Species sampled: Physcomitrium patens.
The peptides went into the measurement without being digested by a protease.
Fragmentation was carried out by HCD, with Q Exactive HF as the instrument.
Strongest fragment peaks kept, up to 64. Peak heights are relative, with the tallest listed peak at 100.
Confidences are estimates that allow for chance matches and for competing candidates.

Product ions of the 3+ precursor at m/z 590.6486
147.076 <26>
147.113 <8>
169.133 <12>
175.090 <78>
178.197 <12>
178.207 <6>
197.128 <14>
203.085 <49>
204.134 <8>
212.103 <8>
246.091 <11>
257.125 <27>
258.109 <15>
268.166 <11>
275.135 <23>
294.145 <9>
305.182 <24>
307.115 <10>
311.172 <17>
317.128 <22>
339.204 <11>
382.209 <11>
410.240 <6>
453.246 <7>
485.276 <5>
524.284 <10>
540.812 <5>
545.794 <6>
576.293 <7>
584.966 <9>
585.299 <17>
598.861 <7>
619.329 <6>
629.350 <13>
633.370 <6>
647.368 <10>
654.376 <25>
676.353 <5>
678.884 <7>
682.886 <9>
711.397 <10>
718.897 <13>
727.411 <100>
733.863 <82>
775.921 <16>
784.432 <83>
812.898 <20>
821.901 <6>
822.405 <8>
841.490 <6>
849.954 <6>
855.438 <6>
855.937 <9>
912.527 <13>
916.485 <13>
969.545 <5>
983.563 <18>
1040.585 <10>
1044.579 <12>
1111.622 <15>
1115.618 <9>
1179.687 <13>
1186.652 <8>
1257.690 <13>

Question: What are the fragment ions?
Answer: 727.411 [y16^2+] | 784.432 [y17^2+] | 175.090 [a2] | 203.085 [b2] | 257.125 [y3-18] | 147.076 [y2] | 275.135 [y3] | 317.128 [b3] | 311.172 [internal NPV] | 775.921 [y17-17^2+] | 258.109 [y3-17] | 197.128 [internal PV] | 718.897 [y16-17^2+] | 629.350 [y14^2+] | 1257.690 [y14] | 916.485 [y10] | 1044.579 [y11] | 169.133 [internal PV-28] | 382.209 [internal NPVA] | 268.166 [internal PVA] | 339.204 [internal PVAA] | 246.091 [internal MN] | 1115.618 [y12] | 1186.652 [y13] | 212.103 [internal NP] | 678.884 [y15^2+] | 849.954 [y18^2+] | 410.240 [internal PVAAA] | 485.276 [y16^3+]

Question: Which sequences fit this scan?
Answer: AMNPVAAAKSKAGQAVQGA, probability 99%